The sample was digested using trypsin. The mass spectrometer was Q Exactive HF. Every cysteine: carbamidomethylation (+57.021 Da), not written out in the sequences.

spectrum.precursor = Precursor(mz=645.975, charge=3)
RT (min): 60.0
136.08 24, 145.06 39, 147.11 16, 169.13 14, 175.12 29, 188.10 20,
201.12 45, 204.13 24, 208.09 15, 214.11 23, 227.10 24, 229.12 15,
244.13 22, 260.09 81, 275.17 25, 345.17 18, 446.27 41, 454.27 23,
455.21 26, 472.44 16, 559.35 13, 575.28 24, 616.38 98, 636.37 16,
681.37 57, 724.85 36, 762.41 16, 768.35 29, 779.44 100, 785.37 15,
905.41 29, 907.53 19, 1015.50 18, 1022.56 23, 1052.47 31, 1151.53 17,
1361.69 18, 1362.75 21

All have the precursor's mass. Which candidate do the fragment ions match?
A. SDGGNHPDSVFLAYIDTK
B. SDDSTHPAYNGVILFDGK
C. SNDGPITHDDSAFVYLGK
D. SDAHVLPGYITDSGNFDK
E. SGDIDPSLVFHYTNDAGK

SGDIDPSLVFHYTNDAGK, listed as E.

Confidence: high
Annotated peaks:
147.11  y1
204.13  y2
275.17  y3
768.35  y7
905.41  y8
1052.47  y9
1151.53  y10
724.85  y13++
145.06  b2
260.09  b3
785.37  b8
681.37  int. PSLVFH
136.08  imm Y